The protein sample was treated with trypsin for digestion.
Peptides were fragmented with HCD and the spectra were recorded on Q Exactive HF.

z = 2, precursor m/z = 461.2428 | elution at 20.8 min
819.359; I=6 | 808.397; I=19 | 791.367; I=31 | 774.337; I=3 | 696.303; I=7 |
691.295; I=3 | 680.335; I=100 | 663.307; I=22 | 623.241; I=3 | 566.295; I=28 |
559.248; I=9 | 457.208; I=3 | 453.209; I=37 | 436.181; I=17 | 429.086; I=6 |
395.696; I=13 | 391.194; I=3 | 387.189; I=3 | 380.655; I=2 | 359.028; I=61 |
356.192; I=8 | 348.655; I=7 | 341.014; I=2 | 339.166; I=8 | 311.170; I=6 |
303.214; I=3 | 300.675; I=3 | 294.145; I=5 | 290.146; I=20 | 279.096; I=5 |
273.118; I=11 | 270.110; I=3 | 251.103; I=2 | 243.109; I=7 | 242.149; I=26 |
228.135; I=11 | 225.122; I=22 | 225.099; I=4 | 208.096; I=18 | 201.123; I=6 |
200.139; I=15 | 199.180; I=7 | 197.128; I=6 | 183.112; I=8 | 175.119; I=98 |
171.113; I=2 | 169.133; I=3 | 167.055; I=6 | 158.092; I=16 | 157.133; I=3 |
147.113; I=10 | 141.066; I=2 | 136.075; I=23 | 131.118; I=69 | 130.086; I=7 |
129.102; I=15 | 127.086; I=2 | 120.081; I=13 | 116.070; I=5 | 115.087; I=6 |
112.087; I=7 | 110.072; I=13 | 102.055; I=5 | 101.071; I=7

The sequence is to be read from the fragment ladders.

Converting the precursor at m/z 461.2428 (2+) to neutral mass gives 920.471 Da.

y series, read from the C-terminus, beginning at water plus a proton (19.018):
y1 175.119: +156.101 = R
y2 290.146: +115.027 = D
y3 453.209: +163.063 = Y
y4 566.295: +113.086 = L/I
y5 680.335: +114.040 = N
y6 808.397: +128.062 = Q
From the last y ion to the whole peptide (MH+): 113.08 = L/I

b ions: N-terminus first, starting mass one proton (1.007):
b2 242.149: +241.142 = possibly L/I + Q (order not shown)
b3 356.192: +114.043 = N

The peptide comes out as LQNLYDR, calculated mass 920.472 Da. Caveat: nothing in these steps tells L from I.

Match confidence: 0.99
Ion assignments:
* 680.335 = y5
* 175.119 = y1
* 453.209 = y3
* 791.367 = y6-NH3
* 566.295 = y4
* 242.149 = b2
* 136.075 = immonium Y
* 663.307 = y5-NH3
* 225.122 = b2-NH3
* 290.146 = y2
* 808.397 = y6
* 436.181 = y3-NH3
* 158.092 = y1-NH3
* 200.139 = internal NL-CO
* 395.696 = y6-H2O 2+
* 228.135 = internal NL
* 273.118 = y2-NH3
* 356.192 = b3
* 339.166 = b3-NH3
* 112.087 = immonium R-NH3
* 243.109 = internal QN
* 101.071 = immonium Q
* 279.096 = internal YD
* 391.194 = internal NLY
* 251.103 = internal YD-CO